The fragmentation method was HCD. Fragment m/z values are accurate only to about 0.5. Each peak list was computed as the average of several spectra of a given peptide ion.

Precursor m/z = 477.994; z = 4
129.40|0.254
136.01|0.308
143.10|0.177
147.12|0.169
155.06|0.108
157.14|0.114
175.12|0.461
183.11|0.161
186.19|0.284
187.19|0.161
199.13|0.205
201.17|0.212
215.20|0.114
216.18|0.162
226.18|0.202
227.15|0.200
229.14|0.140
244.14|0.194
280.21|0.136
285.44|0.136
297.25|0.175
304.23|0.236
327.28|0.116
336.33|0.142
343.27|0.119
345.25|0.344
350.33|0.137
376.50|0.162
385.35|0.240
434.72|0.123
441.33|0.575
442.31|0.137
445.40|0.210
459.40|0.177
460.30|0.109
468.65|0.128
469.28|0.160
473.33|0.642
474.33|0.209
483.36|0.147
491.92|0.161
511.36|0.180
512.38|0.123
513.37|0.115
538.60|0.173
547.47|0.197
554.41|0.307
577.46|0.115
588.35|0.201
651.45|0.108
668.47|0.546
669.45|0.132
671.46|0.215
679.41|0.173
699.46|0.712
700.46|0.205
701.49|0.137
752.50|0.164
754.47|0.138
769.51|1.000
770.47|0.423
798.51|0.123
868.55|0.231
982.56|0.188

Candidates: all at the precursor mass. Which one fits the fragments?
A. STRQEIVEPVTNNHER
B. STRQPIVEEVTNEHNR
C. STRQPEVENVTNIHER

C
For the b and y ions, the match counts are 11 for A, 11 for B and 17 for C.

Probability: 99%
Assigned peaks:
y1: 175.12
y2: 304.23
b3-H2O: 327.28
b3: 345.25
b6++: 350.33
y6++: 385.35
y3: 441.33
y3 iso1: 442.31
b4: 473.33
b4 iso1: 474.33
y8++: 491.92
y4: 554.41
y5-NH3: 651.45
y5: 668.47
y5 iso1: 669.45
a6: 671.46
b6: 699.46
b6 iso1: 700.46
y6-NH3: 752.50
y6: 769.51
y6 iso1: 770.47
b7: 798.51
y7: 868.55
y8: 982.56